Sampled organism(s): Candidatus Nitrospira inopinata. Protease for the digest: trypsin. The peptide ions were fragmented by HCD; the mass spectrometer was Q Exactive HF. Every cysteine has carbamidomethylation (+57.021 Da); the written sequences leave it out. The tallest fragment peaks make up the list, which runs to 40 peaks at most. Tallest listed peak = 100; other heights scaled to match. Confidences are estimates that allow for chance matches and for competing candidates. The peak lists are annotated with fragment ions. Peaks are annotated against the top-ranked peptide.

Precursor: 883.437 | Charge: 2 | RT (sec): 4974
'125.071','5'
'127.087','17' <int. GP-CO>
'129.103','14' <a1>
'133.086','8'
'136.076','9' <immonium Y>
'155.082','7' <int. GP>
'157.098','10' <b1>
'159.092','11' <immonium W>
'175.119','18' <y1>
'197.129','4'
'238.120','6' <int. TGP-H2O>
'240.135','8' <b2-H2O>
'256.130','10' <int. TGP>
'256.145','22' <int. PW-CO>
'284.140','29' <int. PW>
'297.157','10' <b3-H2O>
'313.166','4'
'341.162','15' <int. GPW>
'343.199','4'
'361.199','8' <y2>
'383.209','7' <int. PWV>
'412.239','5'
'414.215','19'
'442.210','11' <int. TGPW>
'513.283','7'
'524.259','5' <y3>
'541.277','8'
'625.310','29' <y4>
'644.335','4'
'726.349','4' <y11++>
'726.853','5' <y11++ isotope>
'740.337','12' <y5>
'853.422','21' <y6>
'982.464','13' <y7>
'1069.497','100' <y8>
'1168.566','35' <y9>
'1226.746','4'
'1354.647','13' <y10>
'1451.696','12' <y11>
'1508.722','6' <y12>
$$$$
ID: [+43.0058]-LTGPWVSELDTYWR (85%)
Modified residues: carbamylation on the N-terminus | Molecular formula: C82H116N20O24 | Explained intensity: 86% | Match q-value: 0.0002 | Species: Candidatus Nitrospira | Precursor neutral mass: 1764.859 Da | Order not shown by the fragments: none